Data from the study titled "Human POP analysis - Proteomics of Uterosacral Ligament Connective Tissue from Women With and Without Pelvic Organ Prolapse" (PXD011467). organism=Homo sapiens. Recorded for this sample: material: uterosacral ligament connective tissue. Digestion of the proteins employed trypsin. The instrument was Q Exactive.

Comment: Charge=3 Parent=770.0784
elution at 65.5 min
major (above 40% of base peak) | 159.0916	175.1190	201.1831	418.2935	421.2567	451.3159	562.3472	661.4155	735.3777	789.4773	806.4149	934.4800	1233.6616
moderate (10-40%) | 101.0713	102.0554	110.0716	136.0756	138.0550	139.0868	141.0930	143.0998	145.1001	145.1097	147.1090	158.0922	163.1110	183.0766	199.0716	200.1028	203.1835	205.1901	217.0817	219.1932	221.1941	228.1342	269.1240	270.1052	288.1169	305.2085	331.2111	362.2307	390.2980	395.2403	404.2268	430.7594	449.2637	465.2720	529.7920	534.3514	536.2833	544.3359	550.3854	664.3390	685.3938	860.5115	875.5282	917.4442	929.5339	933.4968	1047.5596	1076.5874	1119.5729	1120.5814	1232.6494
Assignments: y1 +R 175.1190 | y3 +FV 421.2567 | y4 +D 536.2833 | y5 +Q 664.3390 | y6 +A 735.3777 | y7 +A 806.4149 | y8 +Q 934.4800 | y9 +L 1047.5596 | y11 +AN 1232.6494 | b1 +(itraq8)-G 362.2307 | b2 +S 449.2637 | b3 +L 562.3472 | b4 +V 661.4155 | b5 +Q 789.4773 | b6 +A 860.5115 | b8 +SE 1076.5874 | y1-NH3 158.0922 | y3-NH3 404.2268 | y8-NH3 917.4442 | b3-H2O 544.3359 | b7-H2O 929.5339 | a3 534.3514 | internal SE-H2O 199.0716 | internal QA 200.1028 | internal SE 217.0817 | internal VQ 228.1342 | internal ASE 288.1169 | imm(Q) 101.0713 | imm(E) 102.0554 | y11+i 1233.6616
Best match: (itraq8)-GSLVQASEANLQAAQDFVR, probability 99%
Modified residues: an iTRAQ 8-plex tag on the N-terminus
Elemental formula: C92[13C]7H162N29[15N]O33
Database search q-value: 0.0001
Protein's organism: Homo sapiens
Measured neutral mass: 2307.213 Da
Order taken from the database: S7-E8, A9-N10, F17-V18